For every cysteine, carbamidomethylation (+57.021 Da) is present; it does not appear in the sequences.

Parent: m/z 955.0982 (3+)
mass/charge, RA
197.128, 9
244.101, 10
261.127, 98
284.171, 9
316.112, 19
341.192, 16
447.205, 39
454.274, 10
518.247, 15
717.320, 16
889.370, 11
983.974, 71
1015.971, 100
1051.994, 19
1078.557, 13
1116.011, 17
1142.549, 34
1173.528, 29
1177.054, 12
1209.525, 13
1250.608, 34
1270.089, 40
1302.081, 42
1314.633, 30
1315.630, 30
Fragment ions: [(197.128, "b2-CH4SO"), (261.127, "b2"), (284.171, "y2"), (316.112, "ADE internal"), (341.192, "y3"), (447.205, "b3"), (454.274, "y4"), (518.247, "b4"), (983.974, "y20-CH4SO++"), (1015.971, "y20++"), (1116.011, "y22++"), (1173.528, "y23++"), (1270.089, "y25-CH4SO++"), (1302.081, "y25++"), (1314.633, "y12"), (1315.630, "y12 isotope")]
Interpretation: IM[Oxidation]WADEAPAFGAASDGDGDRNM[Oxidation]VLGHK (confidence 0.90)
Calculated monoisotopic mass: 2862.2701 Da
Species: Chlamydomonas reinhardtii
Order taken from the database: I1-M2, E6-A7, P8-D15, G16-V23, H26-K27

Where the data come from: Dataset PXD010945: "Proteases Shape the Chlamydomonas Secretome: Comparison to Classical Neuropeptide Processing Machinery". Organism of origin: Chlamydomonas reinhardtii. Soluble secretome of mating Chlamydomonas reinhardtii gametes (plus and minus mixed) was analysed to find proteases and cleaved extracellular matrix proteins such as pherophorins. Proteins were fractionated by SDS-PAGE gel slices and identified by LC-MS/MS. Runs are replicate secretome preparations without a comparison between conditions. Conditions of this sample: material: soluble secretome of mating gametes; extract: SDS-PAGE gel slice, tryptic digest. Digest: trypsin. MS/MS acquired on Orbitrap Fusion.